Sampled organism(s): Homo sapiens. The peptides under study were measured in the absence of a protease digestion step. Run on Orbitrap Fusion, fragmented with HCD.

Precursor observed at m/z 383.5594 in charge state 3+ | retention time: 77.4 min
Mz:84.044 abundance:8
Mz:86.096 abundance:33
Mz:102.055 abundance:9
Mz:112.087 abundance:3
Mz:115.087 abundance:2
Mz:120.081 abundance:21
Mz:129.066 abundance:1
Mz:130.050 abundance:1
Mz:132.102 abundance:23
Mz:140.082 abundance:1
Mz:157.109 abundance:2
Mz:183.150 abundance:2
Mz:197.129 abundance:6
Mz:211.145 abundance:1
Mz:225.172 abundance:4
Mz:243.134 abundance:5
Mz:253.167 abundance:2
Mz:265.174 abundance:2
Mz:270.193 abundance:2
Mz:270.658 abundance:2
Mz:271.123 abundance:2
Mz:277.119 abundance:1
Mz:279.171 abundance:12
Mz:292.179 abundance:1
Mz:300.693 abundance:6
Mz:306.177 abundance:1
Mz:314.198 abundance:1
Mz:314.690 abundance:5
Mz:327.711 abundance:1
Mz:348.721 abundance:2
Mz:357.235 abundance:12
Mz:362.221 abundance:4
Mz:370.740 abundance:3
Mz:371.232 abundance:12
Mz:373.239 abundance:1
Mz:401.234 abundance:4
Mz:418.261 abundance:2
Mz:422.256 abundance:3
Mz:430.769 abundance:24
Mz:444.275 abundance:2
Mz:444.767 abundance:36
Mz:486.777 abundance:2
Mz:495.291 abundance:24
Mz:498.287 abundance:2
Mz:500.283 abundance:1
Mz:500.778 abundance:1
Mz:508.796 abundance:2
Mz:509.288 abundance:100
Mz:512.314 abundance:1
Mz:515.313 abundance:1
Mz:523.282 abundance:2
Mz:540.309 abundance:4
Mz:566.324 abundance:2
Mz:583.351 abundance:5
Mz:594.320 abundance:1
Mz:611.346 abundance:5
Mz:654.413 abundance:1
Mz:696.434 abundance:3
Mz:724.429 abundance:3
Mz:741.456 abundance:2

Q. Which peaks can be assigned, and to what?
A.
  132.102 y1 +I
  270.193 b2 +RL
  401.234 b3 +M
  279.171 b4(2+) +R
  314.690 b5(2+) +A
  741.456 b6 +I
  371.232 b6(2+)
  444.767 b7(2+) +F
  509.288 b8(2+) +E
  243.134 y2-H2O
  253.167 b2-NH3
  540.309 b4-NH3
  270.658 b4-NH3(2+)
  611.346 b5-NH3
  306.177 b5-NH3(2+)
  724.429 b6-NH3
  500.283 b8-H2O(2+)
  500.778 b8-NH3(2+)
  373.239 a3
  277.119 int FE
  84.044 E-H2O immonium
  86.096 L/I immonium
  102.055 E immonium
  112.087 R-NH3 immonium
  120.081 F immonium

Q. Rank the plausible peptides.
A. RLMRAIFEI (prob. 99%)

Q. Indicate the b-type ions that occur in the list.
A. b2, b3, b4, b5, b6, b7 and b8.